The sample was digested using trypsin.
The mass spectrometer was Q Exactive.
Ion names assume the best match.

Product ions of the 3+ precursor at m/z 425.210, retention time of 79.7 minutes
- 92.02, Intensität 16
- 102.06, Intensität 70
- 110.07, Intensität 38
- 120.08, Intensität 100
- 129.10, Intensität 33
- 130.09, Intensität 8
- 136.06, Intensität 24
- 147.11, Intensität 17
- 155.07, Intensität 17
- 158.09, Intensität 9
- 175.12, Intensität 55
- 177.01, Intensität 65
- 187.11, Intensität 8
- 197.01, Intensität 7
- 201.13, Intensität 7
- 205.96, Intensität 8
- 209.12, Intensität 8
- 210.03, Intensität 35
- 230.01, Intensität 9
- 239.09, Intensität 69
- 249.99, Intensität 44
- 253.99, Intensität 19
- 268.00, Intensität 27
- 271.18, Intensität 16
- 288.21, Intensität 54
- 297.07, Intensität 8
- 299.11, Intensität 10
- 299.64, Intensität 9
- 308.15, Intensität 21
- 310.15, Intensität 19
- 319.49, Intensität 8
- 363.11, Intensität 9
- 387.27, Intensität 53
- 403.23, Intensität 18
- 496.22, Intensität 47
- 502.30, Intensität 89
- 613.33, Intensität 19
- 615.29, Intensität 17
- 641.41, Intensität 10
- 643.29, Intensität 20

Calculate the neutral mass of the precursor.
The m/z less the proton mass (1.00728), all multiplied by 3, is 1272.608 Da.

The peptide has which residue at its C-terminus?
Arginine (R).

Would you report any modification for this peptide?
None.

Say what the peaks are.
102.06 immonium E; 110.07 immonium H; 120.08 immonium F; 158.09 y1-NH3; 175.12 y1; 271.18 y2-NH3; 288.21 y2; 310.15 b3; 387.27 y3; 496.22 b5; 502.30 y4; 613.33 y5-H2O; 615.29 a6; 643.29 b6

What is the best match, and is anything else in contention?
* ATHADFEDVLR [99%]

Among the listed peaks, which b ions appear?
b3, b5 and b6.